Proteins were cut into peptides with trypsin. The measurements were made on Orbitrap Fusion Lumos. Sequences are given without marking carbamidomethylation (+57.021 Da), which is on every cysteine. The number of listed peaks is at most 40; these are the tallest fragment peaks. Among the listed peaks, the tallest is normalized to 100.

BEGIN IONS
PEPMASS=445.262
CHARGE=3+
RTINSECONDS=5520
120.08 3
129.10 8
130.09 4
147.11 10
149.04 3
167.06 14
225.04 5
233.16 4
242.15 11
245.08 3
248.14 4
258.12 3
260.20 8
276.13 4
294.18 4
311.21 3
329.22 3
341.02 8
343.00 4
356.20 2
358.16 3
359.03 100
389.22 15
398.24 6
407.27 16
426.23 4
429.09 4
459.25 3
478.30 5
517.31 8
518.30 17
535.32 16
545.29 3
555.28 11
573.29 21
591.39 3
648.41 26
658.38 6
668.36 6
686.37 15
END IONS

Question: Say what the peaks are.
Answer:
129.10 → y1-18
130.09 → y1-17
147.11 → y1
242.15 → IQ internal
245.08 → DE internal
248.14 → QF-28 internal
260.20 → y2
276.13 → QF internal
311.21 → b3-18
329.22 → b3
358.16 → IDE internal
389.22 → IQF internal
407.27 → y3
426.23 → b4-18
517.31 → y4-18
518.30 → y4-17
535.32 → y4
545.29 → a5
555.28 → b5-18
573.29 → b5
648.41 → y5
658.38 → a6
668.36 → b6-18
686.37 → b6

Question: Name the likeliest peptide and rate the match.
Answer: KSIDEIIQFLK
Reliability: 99%